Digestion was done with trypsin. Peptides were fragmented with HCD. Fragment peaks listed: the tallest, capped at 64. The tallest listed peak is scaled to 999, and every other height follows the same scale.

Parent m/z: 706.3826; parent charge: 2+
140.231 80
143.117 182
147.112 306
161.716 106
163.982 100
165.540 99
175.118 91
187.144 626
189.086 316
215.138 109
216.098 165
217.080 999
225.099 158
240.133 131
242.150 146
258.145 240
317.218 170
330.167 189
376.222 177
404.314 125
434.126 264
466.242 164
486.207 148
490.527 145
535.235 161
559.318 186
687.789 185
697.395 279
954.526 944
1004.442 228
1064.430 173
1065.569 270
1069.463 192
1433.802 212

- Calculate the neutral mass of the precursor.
  Using (m/z − 1.00728) × 2, the mass is 1410.751 Da.

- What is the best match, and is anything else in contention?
  SELQSGLHALTQK (99%)

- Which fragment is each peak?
  147.112 is y1, 376.222 is y3, 697.395 is y6, 954.526 is y9, 217.080 is b2, 330.167 is b3, 258.145 is y2-17, 1065.569 is y10-17, 189.086 is a2, 187.144 is internal-LT-28, 215.138 is internal-LT, 216.098 is internal-QS, 242.150 is internal-LQ

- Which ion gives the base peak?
  The ion at m/z 217.080 is b2, corresponding to the first 2 residues (SE), charge 1+.

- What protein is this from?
  BolA family transcriptional regulator (B9G79_12175, A0A1Z3N9Z6, Bdellovibrio bacteriovorus), residues 66 to 78.